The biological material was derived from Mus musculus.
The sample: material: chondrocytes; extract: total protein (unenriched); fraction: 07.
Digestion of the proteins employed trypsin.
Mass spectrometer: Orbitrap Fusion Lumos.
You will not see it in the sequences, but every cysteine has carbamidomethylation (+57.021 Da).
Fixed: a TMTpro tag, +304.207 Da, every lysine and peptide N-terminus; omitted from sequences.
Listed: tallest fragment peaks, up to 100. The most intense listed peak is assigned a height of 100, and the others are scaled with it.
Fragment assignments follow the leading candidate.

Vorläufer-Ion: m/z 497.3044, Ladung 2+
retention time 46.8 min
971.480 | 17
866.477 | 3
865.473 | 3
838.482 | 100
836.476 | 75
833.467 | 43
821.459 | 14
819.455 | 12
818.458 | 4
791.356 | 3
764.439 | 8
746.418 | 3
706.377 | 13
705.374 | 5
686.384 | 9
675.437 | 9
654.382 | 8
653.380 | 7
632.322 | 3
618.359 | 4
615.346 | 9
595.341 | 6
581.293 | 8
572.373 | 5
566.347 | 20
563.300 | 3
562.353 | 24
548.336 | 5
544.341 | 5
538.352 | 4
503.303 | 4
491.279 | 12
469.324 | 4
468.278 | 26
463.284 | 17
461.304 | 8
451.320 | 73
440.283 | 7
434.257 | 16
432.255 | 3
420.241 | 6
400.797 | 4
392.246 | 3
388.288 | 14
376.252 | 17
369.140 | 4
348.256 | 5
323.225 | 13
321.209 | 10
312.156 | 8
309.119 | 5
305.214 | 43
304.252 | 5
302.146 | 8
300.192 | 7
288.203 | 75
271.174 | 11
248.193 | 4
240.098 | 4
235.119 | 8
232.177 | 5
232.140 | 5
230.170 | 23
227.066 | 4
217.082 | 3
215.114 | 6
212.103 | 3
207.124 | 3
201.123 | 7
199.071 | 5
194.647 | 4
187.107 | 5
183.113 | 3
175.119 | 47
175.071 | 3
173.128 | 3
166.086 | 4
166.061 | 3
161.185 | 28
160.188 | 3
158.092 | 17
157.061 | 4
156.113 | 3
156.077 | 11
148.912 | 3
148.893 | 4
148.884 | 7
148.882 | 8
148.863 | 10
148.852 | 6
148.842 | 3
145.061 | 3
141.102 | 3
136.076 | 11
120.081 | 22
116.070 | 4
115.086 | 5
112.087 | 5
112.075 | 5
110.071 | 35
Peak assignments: {"y1 +R": 175.12, "y2 +G": 232.14, "y4 +LS": 432.26, "y6 +SV": 618.36, "b1 +A": 376.25, "b2 +S": 463.28, "b3 +V": 562.35, "b4 +L": 675.44, "y1-NH3": 158.09, "y2-NH3": 215.11, "y3-NH3": 302.15, "b3-H2O": 544.34, "a1": 348.26, "Imm-R-NH3": 112.09, "whole tag": 305.21}
Best match: ASVLSGR (0.90)
Precursor error: +0.3 ppm
Matched intensity: 18%
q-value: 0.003
From protein: Ras association (RalGDS/AF-6) and pleckstrin homology domains 1 (Raph1, F2Z3U3)
Taxon: Mus musculus
Observed mass: 992.594 Da
Order taken from the database: none